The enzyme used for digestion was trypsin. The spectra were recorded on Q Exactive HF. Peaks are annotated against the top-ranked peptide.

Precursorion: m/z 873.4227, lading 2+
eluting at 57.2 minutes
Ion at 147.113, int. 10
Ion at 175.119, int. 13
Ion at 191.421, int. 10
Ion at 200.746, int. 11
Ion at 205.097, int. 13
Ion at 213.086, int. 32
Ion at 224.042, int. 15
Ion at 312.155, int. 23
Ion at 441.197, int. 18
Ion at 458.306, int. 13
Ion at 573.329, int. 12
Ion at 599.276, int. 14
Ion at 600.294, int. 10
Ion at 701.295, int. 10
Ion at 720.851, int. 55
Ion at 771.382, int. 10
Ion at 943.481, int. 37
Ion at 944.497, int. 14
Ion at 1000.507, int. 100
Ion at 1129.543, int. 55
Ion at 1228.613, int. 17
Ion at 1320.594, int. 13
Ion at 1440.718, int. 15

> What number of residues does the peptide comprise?
17 residues long.

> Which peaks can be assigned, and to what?
| m/z | ion |
|---|---|
| 175.12 | y1 |
| 458.31 | y4 |
| 573.33 | y5 |
| 943.48 | y9 |
| 1000.51 | y10 |
| 1129.54 | y11 |
| 1228.61 | y12 |
| 1440.72 | y14 |
| 720.85 | y14^2 |
| 771.38 | y15^2 |
| 205.10 | b2 |
| 599.28 | b6-H2O |
| 213.09 | PD internal |
| 312.16 | PDV internal |
| 441.20 | PDVE internal |

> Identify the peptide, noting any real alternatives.
FGTPDVEGPSADDVALR (prob. 99%)